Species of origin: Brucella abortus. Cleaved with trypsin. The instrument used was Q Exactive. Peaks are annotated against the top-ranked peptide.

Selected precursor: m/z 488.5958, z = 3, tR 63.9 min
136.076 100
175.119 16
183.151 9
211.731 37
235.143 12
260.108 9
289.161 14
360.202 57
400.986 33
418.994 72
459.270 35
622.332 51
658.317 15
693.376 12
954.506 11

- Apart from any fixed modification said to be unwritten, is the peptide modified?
  None.

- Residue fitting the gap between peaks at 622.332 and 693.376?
  Taking the difference yields 71.044, in agreement with alanine (A), residue mass 71.037.

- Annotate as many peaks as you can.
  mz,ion
136.08,imm. Y
175.12,y(1)
260.11,b(3)
289.16,y(3)
360.20,y(4)
459.27,y(5)
622.33,y(6)
658.32,b(7)
693.38,y(7)

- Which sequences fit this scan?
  {"MGAVALDLAYVAGGR": "99%"}

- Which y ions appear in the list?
  y1, y3, y4, y5, y6 and y7.

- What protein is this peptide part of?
  Inositol-1-monophosphatase (BruAb1_1696, Q57BG9), residues 187 to 201.

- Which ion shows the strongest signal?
  What appears at m/z 136.076 is imm. Y, namely the immonium ion of tyrosine.

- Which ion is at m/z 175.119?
  At m/z 175.119 the ion is y(1), which denotes the last residue (R), charge 1+.